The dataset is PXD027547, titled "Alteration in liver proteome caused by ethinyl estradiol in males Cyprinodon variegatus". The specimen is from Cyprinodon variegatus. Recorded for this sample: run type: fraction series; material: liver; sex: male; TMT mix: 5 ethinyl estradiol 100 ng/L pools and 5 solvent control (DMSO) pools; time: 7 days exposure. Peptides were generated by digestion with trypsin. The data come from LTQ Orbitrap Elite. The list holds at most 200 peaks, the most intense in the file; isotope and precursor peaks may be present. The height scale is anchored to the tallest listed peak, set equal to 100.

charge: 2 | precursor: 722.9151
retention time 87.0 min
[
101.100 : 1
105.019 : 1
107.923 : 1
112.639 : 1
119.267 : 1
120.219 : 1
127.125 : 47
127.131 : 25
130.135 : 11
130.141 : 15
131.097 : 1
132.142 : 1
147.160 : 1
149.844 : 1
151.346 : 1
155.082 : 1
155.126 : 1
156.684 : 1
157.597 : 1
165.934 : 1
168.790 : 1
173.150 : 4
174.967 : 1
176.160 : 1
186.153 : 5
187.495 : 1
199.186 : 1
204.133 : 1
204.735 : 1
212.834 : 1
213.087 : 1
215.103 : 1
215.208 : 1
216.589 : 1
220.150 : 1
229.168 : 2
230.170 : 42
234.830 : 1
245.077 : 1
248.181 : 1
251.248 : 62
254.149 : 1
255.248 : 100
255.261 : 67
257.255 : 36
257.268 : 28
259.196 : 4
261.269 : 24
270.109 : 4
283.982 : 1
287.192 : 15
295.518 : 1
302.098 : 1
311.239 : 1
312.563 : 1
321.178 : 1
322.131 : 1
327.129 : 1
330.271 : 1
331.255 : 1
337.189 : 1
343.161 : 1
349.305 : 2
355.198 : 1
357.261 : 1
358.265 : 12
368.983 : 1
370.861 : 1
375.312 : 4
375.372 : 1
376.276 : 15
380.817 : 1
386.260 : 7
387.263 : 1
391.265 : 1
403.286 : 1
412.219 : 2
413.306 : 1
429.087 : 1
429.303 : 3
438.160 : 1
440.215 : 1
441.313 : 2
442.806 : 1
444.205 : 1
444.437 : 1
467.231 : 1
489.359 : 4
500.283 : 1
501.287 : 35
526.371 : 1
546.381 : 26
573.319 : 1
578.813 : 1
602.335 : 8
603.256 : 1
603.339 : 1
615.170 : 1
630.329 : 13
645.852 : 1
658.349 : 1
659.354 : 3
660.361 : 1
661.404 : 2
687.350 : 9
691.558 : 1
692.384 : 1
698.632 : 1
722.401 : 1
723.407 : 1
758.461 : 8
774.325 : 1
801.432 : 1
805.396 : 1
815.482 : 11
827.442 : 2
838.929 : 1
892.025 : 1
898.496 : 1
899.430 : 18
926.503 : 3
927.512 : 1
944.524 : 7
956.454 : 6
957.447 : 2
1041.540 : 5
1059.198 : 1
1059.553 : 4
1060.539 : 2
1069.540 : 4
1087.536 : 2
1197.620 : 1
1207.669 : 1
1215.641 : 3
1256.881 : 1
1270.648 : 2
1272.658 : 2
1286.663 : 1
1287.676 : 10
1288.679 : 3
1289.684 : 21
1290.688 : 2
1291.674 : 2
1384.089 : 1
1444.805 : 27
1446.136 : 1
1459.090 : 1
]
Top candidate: [+229.1629]-GVDEGPDGLK[+229.1629] (prob. 90%)
Mods: a TMT 6/10/11-plex tag on the N-terminus and a TMT 6/10/11-plex tag on K10 | Chemical formula: C57[13C]8H107N13[15N]2O21 | Error: +12.5 ppm | Share of listed intensity explained: 46%
Interpreted peaks: y1 +K[+229.1629] = 376.276 | y2 +L = 489.359 | y3 +G = 546.381 | y4 +D = 661.404 | y5 +P = 758.461 | y6 +G = 815.482 | y7 +E = 944.524 | y8 +D = 1059.553 | b1 +[+229.1629]-G = 287.192 | b2 +V = 386.260 | b3 +D = 501.287 | b4 +E = 630.329 | b5 +G = 687.350 | b7 +PD = 899.430 | b8 +G = 956.454 | b9 +L = 1069.540 | y8-H2O = 1041.540 | a1 = 259.196 | a2 = 358.265 | a4 = 602.335 | a5 = 659.354 | precursor = 1444.805 | internal GPD = 270.109 | internal DEG = 302.098 | internal GPDG = 327.129 | whole tag = 230.170 | reporter ion = 127.125 | reporter ion = 127.131 | reporter ion = 130.135 | reporter ion = 130.141 | b2 M+1 = 387.263 | a4 M+1 = 603.339 | a5 M+1 = 660.361